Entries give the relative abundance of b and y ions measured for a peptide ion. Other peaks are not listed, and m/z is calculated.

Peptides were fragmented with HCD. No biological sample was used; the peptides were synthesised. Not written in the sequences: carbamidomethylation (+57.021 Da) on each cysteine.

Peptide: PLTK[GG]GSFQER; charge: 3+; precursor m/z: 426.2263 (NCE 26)
[
175.119;12 <y1>
211.144;25 <b2>
216.614;4 <y3²⁺>
277.668;17 <b4²⁺>
290.148;15 <y4²⁺>
304.162;38 <y2>
306.179;9 <b5²⁺>
312.192;11 <b3>
333.664;4 <y5²⁺>
349.695;8 <b6²⁺>
423.229;6 <b7²⁺>
432.220;100 <y3>
483.244;17 <y7²⁺>
487.259;2 <b8²⁺>
533.767;46 <y8²⁺>
554.330;7 <b4>
579.289;66 <y4>
590.309;20 <y9²⁺>
611.351;9 <b5>
666.321;26 <y5>
698.383;12 <b6>
723.342;62 <y6>
845.452;4 <b7>
965.480;3 <y7>
]

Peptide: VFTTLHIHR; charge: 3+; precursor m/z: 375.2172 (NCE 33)
[
175.119;54 <y1>
247.144;5 <b2>
281.664;53 <y4²⁺>
312.178;43 <y2>
338.206;20 <y5²⁺>
388.730;18 <y6²⁺>
425.262;73 <y3>
439.254;26 <y7²⁺>
512.788;5 <y8²⁺>
562.321;100 <y4>
675.405;46 <y5>
776.453;40 <y6>
877.500;12 <y7>
]

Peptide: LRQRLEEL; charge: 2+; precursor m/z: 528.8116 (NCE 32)
[
132.102;4 <y1>
270.192;2 <b2>
277.680;4 <b4²⁺>
334.222;1 <b5²⁺>
398.743;10 <b6²⁺>
463.264;11 <b7²⁺>
472.270;100 <y7²⁺>
659.372;1 <y5>
787.431;8 <y6>
]

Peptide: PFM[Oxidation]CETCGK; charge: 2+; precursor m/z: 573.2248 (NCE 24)
[
245.128;50 <b2>
392.164;25 <b3>
524.698;50 <y8²⁺>
754.286;50 <y6>
901.321;100 <y7>
1048.390;50 <y8>
]

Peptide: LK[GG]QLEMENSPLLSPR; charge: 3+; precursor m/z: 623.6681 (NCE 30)
[
175.119;4 <y1>
272.172;10 <y2>
341.716;38 <y6²⁺>
356.229;7 <b2>
359.204;31 <y3>
363.711;3 <b5²⁺>
385.232;5 <y7²⁺>
429.231;2 <b6²⁺>
472.288;38 <y4>
484.288;9 <b3>
493.752;4 <b7²⁺>
550.774;2 <b8²⁺>
572.295;2 <y10²⁺>
585.372;23 <y5>
594.290;12 <b9²⁺>
597.372;8 <b4>
642.816;1 <b10²⁺>
682.425;100 <y6>
693.358;2 <y12²⁺>
726.414;26 <b5>
769.457;19 <y7>
857.455;14 <b6>
878.457;2 <y14²⁺>
883.500;19 <y8>
986.498;11 <b7>
1012.542;6 <y9>
1100.541;4 <b8>
1143.583;2 <y10>
1187.573;4 <b9>
]

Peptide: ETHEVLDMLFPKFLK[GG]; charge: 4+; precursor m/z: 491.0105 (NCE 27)
[
217.139;17 <y4³⁺>
249.103;2 <b4²⁺>
261.156;40 <y1>
298.513;4 <y6³⁺>
298.637;2 <b5²⁺>
355.179;2 <b6²⁺>
368.156;4 <b3>
373.732;67 <y5²⁺>
374.240;29 <y2>
412.693;8 <b7²⁺>
447.266;52 <y6²⁺>
478.213;3 <b8²⁺>
497.199;17 <b4>
503.808;3 <y7²⁺>
521.308;10 <y3>
569.328;3 <y8²⁺>
596.267;38 <b5>
626.842;5 <y9²⁺>
649.403;9 <y4>
709.352;8 <b6>
746.456;100 <y5>
794.397;2 <b13²⁺>
824.378;36 <b7>
893.524;26 <y6>
955.419;23 <b8>
1006.608;4 <y7>
1068.503;8 <b9>
]

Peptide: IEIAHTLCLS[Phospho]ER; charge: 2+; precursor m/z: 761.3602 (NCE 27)
[
175.119;99 <y1>
243.134;100 <b2>
304.162;42 <y2>
356.218;54 <b3>
427.255;20 <b4>
548.236;28 <y8²⁺>
564.314;48 <b5>
640.297;41 <y10²⁺>
665.362;58 <b6>
744.275;19 <y5>
778.446;25 <b7>
857.359;28 <y6>
958.406;28 <y7>
1095.465;39 <y8>
]